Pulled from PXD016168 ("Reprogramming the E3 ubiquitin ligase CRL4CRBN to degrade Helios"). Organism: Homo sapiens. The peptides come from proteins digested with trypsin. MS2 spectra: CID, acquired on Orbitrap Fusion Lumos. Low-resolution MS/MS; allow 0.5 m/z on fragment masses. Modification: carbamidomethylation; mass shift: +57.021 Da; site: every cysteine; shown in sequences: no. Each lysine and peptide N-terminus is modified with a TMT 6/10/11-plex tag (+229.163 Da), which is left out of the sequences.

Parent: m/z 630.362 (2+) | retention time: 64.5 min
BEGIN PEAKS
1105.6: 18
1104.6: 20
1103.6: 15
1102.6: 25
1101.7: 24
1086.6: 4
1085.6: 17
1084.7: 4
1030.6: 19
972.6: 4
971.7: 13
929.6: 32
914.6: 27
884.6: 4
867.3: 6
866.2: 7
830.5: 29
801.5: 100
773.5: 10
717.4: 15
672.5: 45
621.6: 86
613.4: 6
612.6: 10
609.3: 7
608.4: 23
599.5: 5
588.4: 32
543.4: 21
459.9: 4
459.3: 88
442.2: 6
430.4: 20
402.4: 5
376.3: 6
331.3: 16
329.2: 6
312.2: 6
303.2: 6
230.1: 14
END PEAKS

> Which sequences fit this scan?
TVLEEIGNR
How sure: 99%
Runners-up: n/a

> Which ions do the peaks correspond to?
b5 801.5; y4 459.3; prec-H2O(2+) 621.6; b4 672.5; y8 929.6; y5 588.4; y7 830.5; b6 914.6; b3 543.4; b2 430.4; b8 1085.6; b1 331.3; y6 717.4; y4(2+) 230.1; b7 971.7; a5 773.5; a1 303.2; y3-NH3 329.2; y4-NH3 442.2; a2 402.4; b8 13C 1086.6; b7 13C 972.6

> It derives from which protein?
G2/mitotic-specific cyclin-B2 (CCNB2, O95067), residues 33 to 41.

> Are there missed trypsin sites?
There are none.

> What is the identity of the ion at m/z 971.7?
Identity of m/z 971.7: b7 - the first 7 residues (TVLEEIG), charge 1+.

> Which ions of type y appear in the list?
y4, y5, y6, y7 and y8.